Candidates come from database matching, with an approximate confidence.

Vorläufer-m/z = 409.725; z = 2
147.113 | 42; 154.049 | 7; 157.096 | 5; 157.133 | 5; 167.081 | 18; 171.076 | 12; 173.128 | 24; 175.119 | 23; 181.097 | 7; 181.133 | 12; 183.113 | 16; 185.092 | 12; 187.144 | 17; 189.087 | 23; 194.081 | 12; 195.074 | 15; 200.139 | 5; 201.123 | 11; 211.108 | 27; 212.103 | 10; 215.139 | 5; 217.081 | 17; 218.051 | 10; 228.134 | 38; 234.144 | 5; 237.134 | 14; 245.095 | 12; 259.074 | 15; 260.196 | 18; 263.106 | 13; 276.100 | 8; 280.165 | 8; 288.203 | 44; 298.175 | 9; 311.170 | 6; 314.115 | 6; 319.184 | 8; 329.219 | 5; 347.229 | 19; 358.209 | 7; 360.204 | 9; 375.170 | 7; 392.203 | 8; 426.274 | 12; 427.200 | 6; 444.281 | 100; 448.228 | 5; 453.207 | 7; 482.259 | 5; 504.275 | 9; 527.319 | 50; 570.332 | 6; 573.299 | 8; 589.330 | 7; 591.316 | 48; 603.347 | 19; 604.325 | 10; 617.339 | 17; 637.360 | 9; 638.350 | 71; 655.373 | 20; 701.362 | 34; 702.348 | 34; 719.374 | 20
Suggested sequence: VQM[Oxidation]PSLK
Assignment confidence: 0.99
Molecular formula: C35H63N9O11S
Calculated monoisotopic mass: 817.4368 Da
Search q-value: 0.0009
Protein: Protein AHNAK2 (AHNAK2, Q8IVF2)
Stretches of unproven order: none
Fragment assignments:
147.113 | 42 "y1"; 154.049 | 7 "?"; 157.096 | 5 "?"; 157.133 | 5 "?"; 167.081 | 18 "?"; 171.076 | 12 "?"; 173.128 | 24 "?"; 175.119 | 23 "?"; 181.097 | 7 "?"; 181.133 | 12 "?"; 183.113 | 16 "?"; 185.092 | 12 "?"; 187.144 | 17 "?"; 189.087 | 23 "?"; 194.081 | 12 "?"; 195.074 | 15 "?"; 200.139 | 5 "a2"; 201.123 | 11 "?"; 211.108 | 27 "b2-NH3"; 212.103 | 10 "?"; 215.139 | 5 "?"; 217.081 | 17 "?"; 218.051 | 10 "?"; 228.134 | 38 "b2"; 234.144 | 5 "?"; 237.134 | 14 "?"; 245.095 | 12 "?"; 259.074 | 15 "?"; 260.196 | 18 "y2"; 263.106 | 13 "?"; 276.100 | 8 "?"; 280.165 | 8 "int(PSL-H2O)"; 288.203 | 44 "?"; 298.175 | 9 "int(PSL)"; 311.170 | 6 "b3-CH4SO"; 314.115 | 6 "?"; 319.184 | 8 "?"; 329.219 | 5 "y3-H2O"; 347.229 | 19 "y3"; 358.209 | 7 "?"; 360.204 | 9 "?"; 375.170 | 7 "b3"; 392.203 | 8 "?"; 426.274 | 12 "y4-H2O"; 427.200 | 6 "?"; 444.281 | 100 "y4"; 448.228 | 5 "?"; 453.207 | 7 "?"; 482.259 | 5 "?"; 504.275 | 9 "?"; 527.319 | 50 "y5-CH4SO"; 570.332 | 6 "?"; 573.299 | 8 "?"; 589.330 | 7 "?"; 591.316 | 48 "y5"; 603.347 | 19 "?"; 604.325 | 10 "?"; 617.339 | 17 "?"; 637.360 | 9 "?"; 638.350 | 71 "?"; 655.373 | 20 "y6-CH4SO"; 701.362 | 34 "y6-H2O"; 702.348 | 34 "y6-NH3"; 719.374 | 20 "y6"

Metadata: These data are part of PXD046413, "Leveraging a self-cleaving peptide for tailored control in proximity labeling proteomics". The sample material stems from Homo sapiens. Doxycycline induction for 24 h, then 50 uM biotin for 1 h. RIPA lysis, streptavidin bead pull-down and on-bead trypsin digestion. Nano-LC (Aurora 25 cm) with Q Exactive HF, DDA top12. The sample: material: cells; extract: streptavidin pull-down of biotinylated proteins. Proteolytic enzyme: trypsin. The measurements were made on Q Exactive HF. Note that fragments of known charge are reported as if singly charged.